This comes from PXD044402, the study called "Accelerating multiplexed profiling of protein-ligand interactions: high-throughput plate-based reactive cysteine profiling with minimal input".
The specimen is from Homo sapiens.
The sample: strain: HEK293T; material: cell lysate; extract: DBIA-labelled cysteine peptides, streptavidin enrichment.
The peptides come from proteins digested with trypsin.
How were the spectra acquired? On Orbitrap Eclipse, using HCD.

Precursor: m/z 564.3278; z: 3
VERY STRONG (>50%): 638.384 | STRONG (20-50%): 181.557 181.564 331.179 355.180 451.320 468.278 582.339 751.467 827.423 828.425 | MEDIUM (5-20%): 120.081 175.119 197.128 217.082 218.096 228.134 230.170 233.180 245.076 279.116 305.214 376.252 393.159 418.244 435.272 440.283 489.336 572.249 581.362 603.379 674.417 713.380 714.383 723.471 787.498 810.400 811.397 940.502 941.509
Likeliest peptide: [TMTpro]-YLGIINMFFIR (confidence 99%)
Molecular formula: C76[13C]7H128N16[15N]2O17S
Bond coverage: 9 of 10
Source protein: C2 domain-containing protein 5 (C2CD5, Q86YS7)
Protein's organism: Homo sapiens
Residues whose order the peaks leave open: F9-I10
Ions assigned: 120.081 imm F, 175.119 y1, 228.134 internal IN, 279.116 internal MF, 305.214 whole tag, 393.159 internal NMF, 418.244 y3-NH3, 435.272 y3, 440.283 a1, 468.278 b1, 581.362 b2, 582.339 y4, 638.384 b3, 713.380 y5, 723.471 a4, 751.467 b4, 810.400 y6-NH3, 827.423 y6, 940.502 y7